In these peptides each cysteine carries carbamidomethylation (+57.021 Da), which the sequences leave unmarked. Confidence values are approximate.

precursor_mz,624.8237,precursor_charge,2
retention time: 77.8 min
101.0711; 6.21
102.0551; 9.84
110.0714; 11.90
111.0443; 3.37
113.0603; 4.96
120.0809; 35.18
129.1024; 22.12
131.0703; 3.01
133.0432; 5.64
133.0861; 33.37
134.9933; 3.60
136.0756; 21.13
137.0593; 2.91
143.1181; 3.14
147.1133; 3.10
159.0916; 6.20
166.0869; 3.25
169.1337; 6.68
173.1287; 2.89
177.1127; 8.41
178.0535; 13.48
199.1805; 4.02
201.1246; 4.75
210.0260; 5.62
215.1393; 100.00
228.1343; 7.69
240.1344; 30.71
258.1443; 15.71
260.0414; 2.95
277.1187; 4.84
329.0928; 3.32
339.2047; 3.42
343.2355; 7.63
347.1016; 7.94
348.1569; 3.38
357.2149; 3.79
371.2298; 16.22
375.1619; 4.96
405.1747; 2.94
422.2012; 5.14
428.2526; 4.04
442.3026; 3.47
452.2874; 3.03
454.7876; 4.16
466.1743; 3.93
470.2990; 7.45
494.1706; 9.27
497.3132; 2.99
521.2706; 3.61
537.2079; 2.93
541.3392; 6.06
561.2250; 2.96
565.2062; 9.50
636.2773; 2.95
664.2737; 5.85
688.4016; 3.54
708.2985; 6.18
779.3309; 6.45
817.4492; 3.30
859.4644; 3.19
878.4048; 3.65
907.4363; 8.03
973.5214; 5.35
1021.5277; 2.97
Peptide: GSLIVAFEGCPV (prob. 0.99)
PTMs: only the fixed ones | Monoisotopic mass: 1247.6220 Da | Explained intensity: 55% | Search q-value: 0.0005 | Protein's organism: Homo sapiens | Measured neutral mass: 1247.633 Da | Cleavage: one end was not made by the enzyme | Residues the ladder does not order: G1-L3, G9-C10, P11-V12
Peak labels: 215.1393 y2, 120.0809 immonium F, 240.1344 b3-H2O, 371.2298 b4, 258.1443 b3, 102.0551 immonium E, 494.1706 internal FEGC, 347.1016 internal EGC, 343.2355 a4, 470.2990 b5, 779.3309 y7, 708.2985 y6, 541.3392 b6, 133.0432 immonium C(cam), 277.1187 internal FE, 201.1246 internal SL, 878.4048 y8, 688.4016 b7, 442.3026 a5, 348.1569 internal AFE, 329.0928 internal EGC-H2O, 817.4492 b8, 452.2874 b5-H2O, 561.2250 y5, 405.1747 internal AFEG, 173.1287 internal SL-CO

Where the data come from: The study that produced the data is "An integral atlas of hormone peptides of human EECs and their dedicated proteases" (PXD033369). The origin of the sample is Homo sapiens. Experimental condition: genotype: PCSK1 and PCSK2 double knockout. Cleavage enzyme: trypsin. Instrument for these spectra: Orbitrap Exploris 480.